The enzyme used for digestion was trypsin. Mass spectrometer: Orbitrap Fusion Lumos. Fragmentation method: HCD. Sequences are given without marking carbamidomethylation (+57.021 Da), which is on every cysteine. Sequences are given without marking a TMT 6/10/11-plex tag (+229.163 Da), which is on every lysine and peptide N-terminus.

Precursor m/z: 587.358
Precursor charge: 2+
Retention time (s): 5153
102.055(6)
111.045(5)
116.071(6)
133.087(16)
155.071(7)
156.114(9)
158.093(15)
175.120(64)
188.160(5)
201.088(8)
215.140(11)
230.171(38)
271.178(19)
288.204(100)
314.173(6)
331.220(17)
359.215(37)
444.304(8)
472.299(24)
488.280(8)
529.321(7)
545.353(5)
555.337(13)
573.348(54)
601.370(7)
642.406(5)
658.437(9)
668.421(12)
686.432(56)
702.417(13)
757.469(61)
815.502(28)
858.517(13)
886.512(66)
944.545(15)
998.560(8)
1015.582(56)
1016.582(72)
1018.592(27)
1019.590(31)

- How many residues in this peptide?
  Length: 8 residues.

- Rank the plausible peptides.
  ELTLAEIR (99%)

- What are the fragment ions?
  - E immonium, 102.06
- y1-NH3, 158.09
- y1, 175.12
- AE internal, 201.09
- LT internal, 215.14
- cleaved tag, 230.17
- y2-NH3, 271.18
- y2, 288.20
- LAE internal, 314.17
- a1, 331.22
- b1, 359.22
- a2, 444.30
- b2, 472.30
- y4, 488.28
- a3, 545.35
- b3-H2O, 555.34
- b3, 573.35
- y5, 601.37
- a4, 658.44
- b4-H2O, 668.42
- b4, 686.43
- y6, 702.42
- b5, 757.47
- y7, 815.50
- a6, 858.52
- b6, 886.51

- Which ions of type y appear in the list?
  y1, y2, y4, y5, y6 and y7.

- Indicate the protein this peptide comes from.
  Peptidase U32 (Dhaf_3558, B8FQB5), residues 149 to 156.

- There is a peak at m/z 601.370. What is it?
  m/z 601.370 = y5; the last 5 residues (LAEIR), charge 1+.